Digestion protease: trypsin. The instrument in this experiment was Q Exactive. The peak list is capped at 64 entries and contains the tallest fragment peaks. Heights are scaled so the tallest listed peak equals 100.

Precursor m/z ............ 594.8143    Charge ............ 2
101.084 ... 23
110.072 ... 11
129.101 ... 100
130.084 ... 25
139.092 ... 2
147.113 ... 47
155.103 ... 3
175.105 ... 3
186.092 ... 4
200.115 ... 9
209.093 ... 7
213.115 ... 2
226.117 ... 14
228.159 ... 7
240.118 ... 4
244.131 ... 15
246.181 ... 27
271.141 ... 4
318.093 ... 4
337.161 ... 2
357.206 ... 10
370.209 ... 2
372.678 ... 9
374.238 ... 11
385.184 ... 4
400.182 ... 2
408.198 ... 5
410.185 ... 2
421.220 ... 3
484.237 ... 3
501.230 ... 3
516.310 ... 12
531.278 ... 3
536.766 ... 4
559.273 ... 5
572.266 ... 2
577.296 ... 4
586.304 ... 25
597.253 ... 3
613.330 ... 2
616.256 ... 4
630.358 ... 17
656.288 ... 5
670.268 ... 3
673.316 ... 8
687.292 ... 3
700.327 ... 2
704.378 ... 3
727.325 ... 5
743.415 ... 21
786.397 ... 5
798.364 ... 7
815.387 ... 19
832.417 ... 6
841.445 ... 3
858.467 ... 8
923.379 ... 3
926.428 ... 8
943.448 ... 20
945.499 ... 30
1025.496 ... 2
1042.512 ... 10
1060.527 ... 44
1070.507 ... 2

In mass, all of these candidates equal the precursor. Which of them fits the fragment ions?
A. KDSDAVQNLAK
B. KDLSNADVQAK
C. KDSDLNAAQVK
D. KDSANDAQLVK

Choose C, KDSDLNAAQVK. Matched fragment ions of the b and y series: 7 for A, 8 for B, 17 for C and 8 for D.

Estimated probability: 99%
Peak labels:
129.101 y1-H2O
147.113 y1
1060.527 y10
945.499 y9
246.181 y2
130.084 y1-NH3
586.304 precursor-NH3²⁺
943.448 b9
815.387 b8
630.358 y6
244.131 b2
226.117 b2-H2O
516.310 y5
374.238 y3
1042.512 b10
372.678 b7²⁺
673.316 b6
858.467 y8
926.428 b9-NH3
798.364 b8-NH3
408.198 b8²⁺
559.273 b5
727.325 b7-NH3
656.288 b6-NH3
385.184 internal-NAAQ
271.141 internal-AAQ
318.093 internal-DSD
421.220 y8-NH3²⁺
841.445 y8-NH3
531.278 a5
1025.496 b10-NH3
337.161 b6²⁺
613.330 y6-NH3
370.209 internal-LNAA